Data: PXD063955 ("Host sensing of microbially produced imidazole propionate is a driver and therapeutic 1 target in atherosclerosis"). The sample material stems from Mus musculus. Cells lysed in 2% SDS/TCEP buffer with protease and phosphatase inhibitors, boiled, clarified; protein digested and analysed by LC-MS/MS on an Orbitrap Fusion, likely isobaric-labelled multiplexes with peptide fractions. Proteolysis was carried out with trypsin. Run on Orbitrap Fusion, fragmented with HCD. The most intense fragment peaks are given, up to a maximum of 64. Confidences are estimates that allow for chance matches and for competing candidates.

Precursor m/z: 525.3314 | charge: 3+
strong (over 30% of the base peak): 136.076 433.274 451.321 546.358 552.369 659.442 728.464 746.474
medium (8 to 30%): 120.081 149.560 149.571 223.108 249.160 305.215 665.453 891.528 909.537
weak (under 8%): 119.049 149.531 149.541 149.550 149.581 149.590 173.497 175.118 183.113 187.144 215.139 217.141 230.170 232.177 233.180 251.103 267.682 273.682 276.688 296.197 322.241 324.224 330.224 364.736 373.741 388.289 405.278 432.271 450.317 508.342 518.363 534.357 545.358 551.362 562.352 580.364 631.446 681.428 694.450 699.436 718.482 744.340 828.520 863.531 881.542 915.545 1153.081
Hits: {"(tmtpro)-QLLSYITK(tmtpro)": 0.99}
Modifications: a TMTpro tag on the N-terminus and a TMTpro tag on K8
Bond coverage: 7 of 7
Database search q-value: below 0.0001
Residues whose order the peaks leave open: none
Peak assignments: 552.369 y2; 136.076 imm. Y; 546.358 b2; 433.274 b1; 728.464 b4-H2O; 451.321 y1; 746.474 b4; 659.442 b3; 665.453 y3; 891.528 b5-H2O; 909.537 b5; 223.108 internal SY-CO; 305.215 intact tag; 518.363 a2; 405.278 a1; 881.542 a5; 562.352 y7-H2O++; 251.103 internal SY; 215.139 internal IT; 915.545 y5; 718.482 a4; 534.357 y2-H2O; 631.446 a3; 828.520 y4; 276.688 y2++; 267.682 y2-H2O++; 187.144 internal IT-CO; 324.224 y3-H2O++